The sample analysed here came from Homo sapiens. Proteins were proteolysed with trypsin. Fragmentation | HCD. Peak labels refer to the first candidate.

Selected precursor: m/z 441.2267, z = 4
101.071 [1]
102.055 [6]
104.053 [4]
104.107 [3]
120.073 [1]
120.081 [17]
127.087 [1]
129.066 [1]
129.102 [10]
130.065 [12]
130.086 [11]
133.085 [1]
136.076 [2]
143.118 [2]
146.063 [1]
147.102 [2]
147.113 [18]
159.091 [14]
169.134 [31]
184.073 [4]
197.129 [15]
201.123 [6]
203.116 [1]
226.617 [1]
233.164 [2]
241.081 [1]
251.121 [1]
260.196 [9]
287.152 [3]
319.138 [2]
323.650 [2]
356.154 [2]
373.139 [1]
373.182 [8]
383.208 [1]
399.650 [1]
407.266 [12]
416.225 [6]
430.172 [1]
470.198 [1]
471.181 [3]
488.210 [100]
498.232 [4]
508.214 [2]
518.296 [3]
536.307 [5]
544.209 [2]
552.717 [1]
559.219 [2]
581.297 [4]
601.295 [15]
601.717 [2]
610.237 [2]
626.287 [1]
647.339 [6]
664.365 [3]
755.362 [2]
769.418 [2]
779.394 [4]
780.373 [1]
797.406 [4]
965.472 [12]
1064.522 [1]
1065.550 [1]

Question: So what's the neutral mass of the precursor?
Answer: Using (m/z − 1.00728) × 4, the mass is 1760.878 Da.

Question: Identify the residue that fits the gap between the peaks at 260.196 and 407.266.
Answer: The gap equals 147.070 and corresponds to phenylalanine (F), which has a residue mass of 147.068.

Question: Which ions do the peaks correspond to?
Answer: 147.113 y1 +K, 260.196 y2 +L, 407.266 y3 +F, 536.307 y4 +E, 664.365 y5 +Q, 779.394 y6 +D, 965.472 y7 +W, 581.297 y9++ +PV, 373.182 b3 +RTD, 488.210 b4 +D, 601.295 b5 +I, 797.406 b7 +PV, 129.102 y1-H2O, 130.086 y1-NH3, 518.296 y4-H2O, 647.339 y5-NH3, 356.154 b3-NH3, 470.198 b4-H2O, 471.181 b4-NH3, 769.418 a7, 169.134 int PV-CO, 197.129 int PV, 383.208 int PVW, 430.172 int WDQ, 498.232 int PVWD, 101.071 Imm-Q, 102.055 Imm-E, 120.081 Imm-F, 159.091 Imm-W

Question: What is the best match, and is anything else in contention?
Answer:
- RTDDIPVWDQEFLK	very strong, 99%

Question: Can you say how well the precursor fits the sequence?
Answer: The expected m/z is 441.2256, making the error +2.5 ppm.

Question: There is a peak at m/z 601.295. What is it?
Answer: The signal at m/z 601.295 is annotated b5: the first 5 residues (RTDDI), charge 1+.

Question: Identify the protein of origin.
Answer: S-phase kinase-associated protein 1 (SKP1, P63208), residues 81 to 94.

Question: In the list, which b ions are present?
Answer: b3, b4, b5 and b7.